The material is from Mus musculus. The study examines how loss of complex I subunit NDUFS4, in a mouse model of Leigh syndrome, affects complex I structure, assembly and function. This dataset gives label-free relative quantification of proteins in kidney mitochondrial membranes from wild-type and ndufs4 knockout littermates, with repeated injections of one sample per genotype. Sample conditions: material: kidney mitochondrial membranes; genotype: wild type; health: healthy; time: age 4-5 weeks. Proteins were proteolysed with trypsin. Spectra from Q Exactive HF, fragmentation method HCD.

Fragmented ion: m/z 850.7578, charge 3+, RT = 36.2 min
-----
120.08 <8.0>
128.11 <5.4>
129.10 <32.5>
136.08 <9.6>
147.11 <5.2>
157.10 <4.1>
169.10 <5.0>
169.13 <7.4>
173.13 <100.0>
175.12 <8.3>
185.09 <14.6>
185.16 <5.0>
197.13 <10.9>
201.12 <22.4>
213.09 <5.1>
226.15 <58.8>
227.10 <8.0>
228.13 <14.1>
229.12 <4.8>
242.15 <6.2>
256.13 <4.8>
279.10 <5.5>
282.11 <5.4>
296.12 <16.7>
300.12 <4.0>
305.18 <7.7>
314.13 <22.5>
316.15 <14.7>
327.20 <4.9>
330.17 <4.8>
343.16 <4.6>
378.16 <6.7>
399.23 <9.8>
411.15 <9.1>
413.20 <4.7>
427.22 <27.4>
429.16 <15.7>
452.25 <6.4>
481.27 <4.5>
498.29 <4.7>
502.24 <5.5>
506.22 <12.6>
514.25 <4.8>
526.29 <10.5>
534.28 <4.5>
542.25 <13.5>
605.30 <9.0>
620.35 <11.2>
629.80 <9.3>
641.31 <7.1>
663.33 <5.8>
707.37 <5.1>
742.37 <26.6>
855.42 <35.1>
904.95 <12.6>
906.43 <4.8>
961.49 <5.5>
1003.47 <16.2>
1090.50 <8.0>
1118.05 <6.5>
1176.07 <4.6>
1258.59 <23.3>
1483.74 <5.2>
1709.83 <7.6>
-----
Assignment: SIDPSEIVPEPKPASPGADETQGTK (high)
Elemental formula: C109H176N28O42
Error: +0.7 ppm
Explained intensity: 74%
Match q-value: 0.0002
From protein: Low-density lipoprotein receptor-related protein 2 (Lrp2, A2ARV4)
Organism: Mus musculus
Order not fixed by the main ion series: S1-I2, S5-E6, P9-E10, P11-K12, P13-A14, P16-D19, T21-Q22, G23-T24
Peak assignments: 129.10 is y(1)-H2O; 147.11 is y(1); 157.10 is int PS-CO; 169.10 is int PA; 169.13 is int VP-CO; 173.13 is a(2); 185.09 is int PS; 197.13 is int VP; 201.12 is b(2); 213.09 is int DP; 226.15 is int PK; 227.10 is int PE; 229.12 is int ID; 256.13 is int PAS; 282.11 is int DPS-H2O; 296.12 is int PSE-H2O; 300.12 is int DPS; 305.18 is y(3); 314.13 is int PSE; 316.15 is b(3); 330.17 is int SEI; 413.20 is b(4); 427.22 is int PSEI; 429.16 is int DPSE; 452.25 is int PEPK; 481.27 is int PKPAS; 502.24 is y(10)++; 526.29 is int PSEIV; 534.28 is y(5); 629.80 is y(13)++; 663.33 is y(6); 855.42 is y(17)++; 904.95 is y(18)++; 961.49 is y(19)++; 1003.47 is y(10); 1090.50 is y(11); 1118.05 is y(22)++; 1258.59 is y(13); 1483.74 is y(15); 1709.83 is y(17)